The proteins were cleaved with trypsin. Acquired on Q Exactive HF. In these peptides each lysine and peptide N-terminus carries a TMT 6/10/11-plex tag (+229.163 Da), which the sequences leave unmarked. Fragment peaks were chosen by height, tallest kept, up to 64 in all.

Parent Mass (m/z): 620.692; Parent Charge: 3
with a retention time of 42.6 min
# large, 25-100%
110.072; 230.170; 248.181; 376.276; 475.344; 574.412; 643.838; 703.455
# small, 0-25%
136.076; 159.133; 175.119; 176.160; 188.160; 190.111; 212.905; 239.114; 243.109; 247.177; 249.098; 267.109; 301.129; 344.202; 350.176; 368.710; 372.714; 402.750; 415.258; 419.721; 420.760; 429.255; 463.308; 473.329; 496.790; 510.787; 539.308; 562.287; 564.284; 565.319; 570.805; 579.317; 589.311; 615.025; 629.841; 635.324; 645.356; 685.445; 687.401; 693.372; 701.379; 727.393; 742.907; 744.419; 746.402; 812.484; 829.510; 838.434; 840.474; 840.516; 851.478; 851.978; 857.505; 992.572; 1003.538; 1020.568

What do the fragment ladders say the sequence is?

The precursor's neutral mass is 1859.054 Da, given m/z 620.692 and charge 3+.

We read the y series from the C-terminus, starting from water plus a proton (19.018):
y1 376.276: +357.258 = K(+229.16)
y2 475.344: +99.068 = V
y3 574.412: +99.068 = V
y4 703.455: +129.043 = E
y5 840.516: +137.061 = H
Going from the last y ion to the whole peptide (MH+): 1019.55 = an unresolved gap

b series (read from the N-terminus; start 1.007, a proton):
b ion 687.401: +686.394 = an unresolved gap
b ion 744.419: +57.018 = G
b ion 857.505: +113.086 = L/I
b ion 1020.568: +163.063 = Y

So far the sequence reads [686.394 Da]GLYHEVVK, with masses in place of the unread parts. Any L could be I.

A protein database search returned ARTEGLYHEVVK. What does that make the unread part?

[TMT6plex]-ARTE weighs 686.391, for the gap of 686.394.
Calculated mass 1859.067 Da; observed 1859.054 Da.

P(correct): 0.99
Peak annotations: imm. H 110.072, imm. Y 136.076, cleaved tag 230.170, int(HE-CO) 239.114, int(HE-H2O) 249.098, int(HE) 267.109, int(YH) 301.129, b4^2 344.202, b5^2 372.714, y1 376.276, y5^2 420.760, b6^2 429.255, y2 475.344, b7^2 510.787, b8-NH3^2 570.805, y3 574.412, b8^2 579.317, precursor-NH3^3 615.025, b9-NH3^2 635.324, b9^2 643.838, y4-H2O 685.445, b4 687.401, b10^2 693.372, y4 703.455, b5-NH3 727.393, b11^2 742.907, b5 744.419, a6 829.510, b6-NH3 840.474, y5 840.516, b6 857.505, a7 992.572, b7 1020.568